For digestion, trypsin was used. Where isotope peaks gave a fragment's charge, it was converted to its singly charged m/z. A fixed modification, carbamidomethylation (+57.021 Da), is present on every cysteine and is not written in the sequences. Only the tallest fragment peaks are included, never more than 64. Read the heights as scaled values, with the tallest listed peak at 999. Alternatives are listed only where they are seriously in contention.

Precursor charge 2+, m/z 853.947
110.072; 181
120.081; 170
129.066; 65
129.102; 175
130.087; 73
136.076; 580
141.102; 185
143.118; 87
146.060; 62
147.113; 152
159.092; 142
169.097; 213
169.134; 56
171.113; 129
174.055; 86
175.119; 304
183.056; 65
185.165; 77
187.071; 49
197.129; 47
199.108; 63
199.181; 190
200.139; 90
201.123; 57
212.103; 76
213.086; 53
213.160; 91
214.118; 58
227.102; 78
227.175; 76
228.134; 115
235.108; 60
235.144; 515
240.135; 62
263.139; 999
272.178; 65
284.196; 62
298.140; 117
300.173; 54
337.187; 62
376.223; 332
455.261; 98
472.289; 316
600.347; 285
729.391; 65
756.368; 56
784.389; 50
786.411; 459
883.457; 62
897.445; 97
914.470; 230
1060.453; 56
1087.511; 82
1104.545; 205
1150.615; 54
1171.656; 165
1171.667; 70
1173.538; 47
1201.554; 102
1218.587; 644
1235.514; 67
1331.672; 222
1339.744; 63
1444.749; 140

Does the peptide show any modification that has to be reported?
Yes, it carries oxidation to kynurenine on W6.

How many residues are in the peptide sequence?
Residue count: 15.

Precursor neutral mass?
1705.879 Da. Working: subtract the proton mass 1.00728 from the m/z, then multiply by 2.

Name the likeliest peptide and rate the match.
YVLINW[+3.9949]QGEGAPTVR
Probability: 0.90

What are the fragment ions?
b2 at 263.14, y11 at 1218.59, Y immonium at 136.08, a2 at 235.14, y8 at 786.41, b3 at 376.22, y4 at 472.29, y1 at 175.12, y6 at 600.35, y9 at 914.47, y12 at 1331.67, internal-AP at 169.10, y10 at 1104.55, internal-LI-28 at 199.18, internal-AP-28 at 141.10, W immonium at 159.09, y13 at 1444.75, internal-PT-28 at 171.11, internal-IN at 228.13, y11-17 at 1201.55, y4-17 at 455.26, y9-17 at 897.45, internal-VL at 213.16, internal-IN-28 at 200.14, y10-17 at 1087.51, internal-VL-28 at 185.17, internal-LI at 227.18, internal-GA at 129.07, y7 at 729.39, internal-PT at 199.11, internal-TV at 201.12, internal-GE at 187.07

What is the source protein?
Drebrin-like protein B (LOC118272438, A0A9R0EF77, Spodoptera frugiperda), residues 79 to 93; number of other genes with the same peptide: 2.

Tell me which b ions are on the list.
b2 and b3.

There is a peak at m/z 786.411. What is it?
At m/z 786.411 the ion is y8, which denotes the last 8 residues (GEGAPTVR), charge 1+.